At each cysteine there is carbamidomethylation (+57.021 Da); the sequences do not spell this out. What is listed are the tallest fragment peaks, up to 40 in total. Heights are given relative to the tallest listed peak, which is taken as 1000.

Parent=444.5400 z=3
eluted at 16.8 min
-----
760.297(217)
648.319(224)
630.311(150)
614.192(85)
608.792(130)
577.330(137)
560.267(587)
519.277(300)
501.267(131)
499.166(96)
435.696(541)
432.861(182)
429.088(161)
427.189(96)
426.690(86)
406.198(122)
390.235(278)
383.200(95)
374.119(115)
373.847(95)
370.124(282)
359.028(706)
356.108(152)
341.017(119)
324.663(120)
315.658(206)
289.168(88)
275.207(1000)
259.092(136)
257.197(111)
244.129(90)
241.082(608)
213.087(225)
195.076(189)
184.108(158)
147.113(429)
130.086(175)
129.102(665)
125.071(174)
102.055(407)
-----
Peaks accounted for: 147.11 = y1; 275.21 = y2; 577.33 = y6; 289.17 = y6++; 560.27 = y11++; 373.85 = y11+++; 608.79 = y12++; 406.20 = y12+++; 213.09 = b2; 129.10 = y1-H2O; 130.09 = y1-NH3; 257.20 = y2-H2O; 195.08 = b2-H2O; 102.06 = imm E
Proposed sequence: N(+0.98)PPENSDSGTGKK, probability 90%
Precursor error: -1.4 ppm | Source protein: Eukaryotic translation initiation factor 5 (EIF5, P55010) | Species: Homo sapiens | Precursor neutral mass: 1330.598 Da | Residues whose order the peaks leave open: P3-D7, S8-G11

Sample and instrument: Derived from Homo sapiens. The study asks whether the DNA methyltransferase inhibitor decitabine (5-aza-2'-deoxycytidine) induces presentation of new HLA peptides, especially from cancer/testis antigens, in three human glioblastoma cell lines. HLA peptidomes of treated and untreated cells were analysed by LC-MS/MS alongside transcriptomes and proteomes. Fragmentation | HCD.